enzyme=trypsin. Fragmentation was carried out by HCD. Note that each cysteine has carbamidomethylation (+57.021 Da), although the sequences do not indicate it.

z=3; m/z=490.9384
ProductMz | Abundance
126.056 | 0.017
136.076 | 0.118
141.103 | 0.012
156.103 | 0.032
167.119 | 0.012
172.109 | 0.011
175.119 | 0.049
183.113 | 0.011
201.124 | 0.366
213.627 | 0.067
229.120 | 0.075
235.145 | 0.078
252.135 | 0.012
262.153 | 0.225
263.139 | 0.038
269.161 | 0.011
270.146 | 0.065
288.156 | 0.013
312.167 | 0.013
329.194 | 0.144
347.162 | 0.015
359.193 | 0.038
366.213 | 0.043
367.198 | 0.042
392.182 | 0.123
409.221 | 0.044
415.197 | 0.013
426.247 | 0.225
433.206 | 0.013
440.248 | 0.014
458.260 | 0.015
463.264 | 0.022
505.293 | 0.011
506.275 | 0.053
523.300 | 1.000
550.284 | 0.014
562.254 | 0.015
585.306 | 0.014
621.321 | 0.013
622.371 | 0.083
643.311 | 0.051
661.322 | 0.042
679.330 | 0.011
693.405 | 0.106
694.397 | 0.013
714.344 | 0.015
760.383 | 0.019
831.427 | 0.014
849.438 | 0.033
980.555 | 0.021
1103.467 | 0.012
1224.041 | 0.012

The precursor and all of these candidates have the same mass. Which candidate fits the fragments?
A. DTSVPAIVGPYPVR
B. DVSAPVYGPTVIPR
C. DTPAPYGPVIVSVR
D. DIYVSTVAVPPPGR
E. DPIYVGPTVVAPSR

Answer: D

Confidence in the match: 0.99
Peak annotations: Y immonium (136.08); y1+ (175.12); a2+ (201.12); y4++ (213.63); b2+ (229.12); internal-YV-CO (235.15); internal-PPG (252.14); y5++ (262.15); internal-YV (263.14); internal-VST-H2O (270.15); internal-VST (288.16); y3-NH3+ (312.17); y3+ (329.19); internal-STVA (359.19); b3+ (392.18); y4-NH3+ (409.22); y4+ (426.25); y5-NH3+ (506.28); y5+ (523.30); y6+ (622.37); b6-H2O+ (661.32); b6+ (679.33); y7+ (693.41); b7-H2O+ (760.38); b8-H2O+ (831.43); b8+ (849.44); y10+ (980.56)